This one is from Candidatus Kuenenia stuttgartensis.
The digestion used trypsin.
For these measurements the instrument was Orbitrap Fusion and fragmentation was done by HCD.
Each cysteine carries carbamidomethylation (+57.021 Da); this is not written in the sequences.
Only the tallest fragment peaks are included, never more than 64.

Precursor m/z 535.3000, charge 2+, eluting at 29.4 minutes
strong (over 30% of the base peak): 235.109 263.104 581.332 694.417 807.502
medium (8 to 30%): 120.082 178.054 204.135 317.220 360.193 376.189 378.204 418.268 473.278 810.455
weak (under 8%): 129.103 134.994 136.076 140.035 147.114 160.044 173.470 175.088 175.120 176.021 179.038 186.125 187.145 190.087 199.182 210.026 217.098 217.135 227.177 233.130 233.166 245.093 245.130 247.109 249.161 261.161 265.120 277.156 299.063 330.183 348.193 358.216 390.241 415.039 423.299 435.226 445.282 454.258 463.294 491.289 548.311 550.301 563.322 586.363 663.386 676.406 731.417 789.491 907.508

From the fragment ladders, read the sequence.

Precursor at m/z 535.3000 and 2+, hence neutral mass 1068.585 Da.

The y-ion series, read from the C-terminus, with a start of 19.018 (water plus a proton):
y1 147.114: +128.096 = K
y2 204.135: +57.021 = G
y3 317.220: +113.085 = L/I
y4 418.268: +101.048 = T
y5 581.332: +163.064 = Y
y6 694.417: +113.085 = L/I
y7 807.502: +113.085 = L/I
From the end of the y ladder to the whole peptide (MH+): 262.09 = a gap that may be D + F, or M + M (this step gives no order)

b series, reading in from the N-terminus, initial value a proton (1.007):
b2 263.104: +262.097 = a gap that may be D + F, or M + M (this step gives no order)
b3 376.189: +113.085 = L/I

Together the steps give {262.097}LLYTLGK, with each open stretch written as its mass. I and L are not distinguished.

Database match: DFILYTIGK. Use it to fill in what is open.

262.097: DF, 262.095 by calculation
Its calculated mass is 1068.586 Da, and the precursor gives 1068.585.

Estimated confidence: 99%
Ion assignments: 120.082 is immonium F | 129.103 is y1-H2O | 136.076 is immonium Y | 147.114 is y1 | 186.125 is y2-H2O | 199.182 is internal IL-CO | 204.135 is y2 | 227.177 is internal IL | 233.166 is internal FI-CO | 235.109 is a2 | 245.093 is b2-H2O | 247.109 is internal YT-H2O | 249.161 is internal LY-CO | 261.161 is internal FI | 263.104 is b2 | 265.120 is internal YT | 277.156 is internal LY | 317.220 is y3 | 348.193 is a3 | 360.193 is internal LYT-H2O | 376.189 is b3 | 378.204 is internal LYT | 390.241 is internal ILY | 418.268 is y4 | 435.226 is internal YTIG | 491.289 is internal ILYT | 563.322 is y5-H2O | 581.332 is y5 | 676.406 is y6-H2O | 694.417 is y6 | 789.491 is y7-H2O | 807.502 is y7
Probably co-isolated: YPFIFIDR (2+, m/z 535.79): 175.120 is y1 | 550.301 is y4 | 663.386 is y5 | 810.455 is y6 | 907.508 is y7